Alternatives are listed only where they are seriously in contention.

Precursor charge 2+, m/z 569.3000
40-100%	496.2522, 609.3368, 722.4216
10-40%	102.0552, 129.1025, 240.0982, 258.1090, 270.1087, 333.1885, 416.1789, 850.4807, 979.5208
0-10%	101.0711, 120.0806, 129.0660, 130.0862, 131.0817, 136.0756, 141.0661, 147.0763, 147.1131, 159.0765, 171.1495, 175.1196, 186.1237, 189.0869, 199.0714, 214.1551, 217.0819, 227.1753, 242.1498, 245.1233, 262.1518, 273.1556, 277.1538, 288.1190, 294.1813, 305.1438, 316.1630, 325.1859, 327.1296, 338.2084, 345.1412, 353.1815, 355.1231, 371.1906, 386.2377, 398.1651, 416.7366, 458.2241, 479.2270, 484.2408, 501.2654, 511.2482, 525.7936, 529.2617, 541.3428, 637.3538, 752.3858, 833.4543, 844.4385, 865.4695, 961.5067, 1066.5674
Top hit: ASEQILYASR
How sure: very high, 99%
Modifications: none
Formula: C49H80N14O17
Calculated monoisotopic mass: 1136.5826 Da
Bonds covered: 8 of 9
Taxon: Methanococcus maripaludis
Measured neutral mass: 1136.585 Da
Annotation:
  101.0711 imm. Q
  102.0552 imm. E
  131.0817 a2
  136.0756 imm. Y
  141.0661 b2-H2O
  159.0765 b2
  175.1196 y1
  189.0869 internal SE-CO
  199.0714 internal SE-H2O
  214.1551 internal QI-CO
  217.0819 internal SE
  227.1753 internal IL
  240.0982 internal EQ-H2O
  242.1498 internal QI
  245.1233 y2-NH3
  258.1090 internal EQ
  262.1518 y2
  270.1087 b3-H2O
  277.1538 internal LY
  288.1190 b3
  316.1630 y3-NH3
  327.1296 internal SEQ-H2O
  333.1885 y3
  345.1412 internal SEQ
  353.1815 internal EQI-H2O
  371.1906 internal EQI
  398.1651 b4-H2O
  416.1789 b4
  416.7366 y7-H2O++
  458.2241 internal SEQI
  479.2270 y4-NH3
  496.2522 y4
  511.2482 b5-H2O
  529.2617 b5
  609.3368 y5
  722.4216 y6
  833.4543 y7-NH3
  850.4807 y7
  961.5067 y8-H2O
  979.5208 y8
Looks chimeric with: SGKIDTIEFK [z=2] - y1 147.1131, b3 273.1556, y2 294.1813, b4 386.2377, b5 501.2654, y5 637.3538, y6 752.3858, b8 844.4385, y7 865.4695

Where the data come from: Organisms in this study: Nitratidesulfovibrio vulgaris str. Hildenborough and Methanococcus maripaludis S2. Sample details: treatment: monoculture; material: whole cells; medium: CCMA medium, anaerobic, 37 °C; time: stationary phase. Cleavage enzyme: trypsin. MS2 spectra: HCD, acquired on Orbitrap Exploris 480.